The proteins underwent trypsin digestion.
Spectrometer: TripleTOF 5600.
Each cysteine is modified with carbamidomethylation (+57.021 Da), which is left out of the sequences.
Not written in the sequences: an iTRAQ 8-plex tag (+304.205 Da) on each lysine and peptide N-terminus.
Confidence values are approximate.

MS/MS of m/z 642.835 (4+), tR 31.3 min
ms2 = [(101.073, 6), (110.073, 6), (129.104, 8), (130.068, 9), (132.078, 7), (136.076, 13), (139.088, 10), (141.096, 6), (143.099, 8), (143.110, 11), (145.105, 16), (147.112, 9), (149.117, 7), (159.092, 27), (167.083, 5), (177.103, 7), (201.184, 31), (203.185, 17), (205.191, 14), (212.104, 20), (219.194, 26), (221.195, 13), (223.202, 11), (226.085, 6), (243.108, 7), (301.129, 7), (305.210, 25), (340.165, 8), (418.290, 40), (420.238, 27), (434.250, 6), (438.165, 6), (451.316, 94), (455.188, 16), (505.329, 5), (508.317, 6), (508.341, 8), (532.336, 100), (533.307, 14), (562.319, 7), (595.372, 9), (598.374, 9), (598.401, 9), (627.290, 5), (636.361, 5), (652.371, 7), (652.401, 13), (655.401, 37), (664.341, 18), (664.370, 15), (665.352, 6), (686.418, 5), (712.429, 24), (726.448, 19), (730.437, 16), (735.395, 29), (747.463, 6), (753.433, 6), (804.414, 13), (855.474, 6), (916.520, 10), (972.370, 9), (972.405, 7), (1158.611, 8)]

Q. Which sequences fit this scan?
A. LNPTWNQPNQDTEAGFK 99%

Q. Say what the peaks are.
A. 451.32 is y1, 598.37 is y2, 655.40 is y3, 726.45 is y4, 855.47 is y5, 418.29 is b1, 532.34 is b2, 730.44 is b4, 916.52 is b5, 1158.61 is b7, 712.43 is b4-H2O, 455.19 is int. PNQD, 159.09 is immonium W, 305.21 is whole tag

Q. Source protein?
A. MYG1 exonuclease (MYG1, A0ABI7Z8Z2), residues 203 to 219.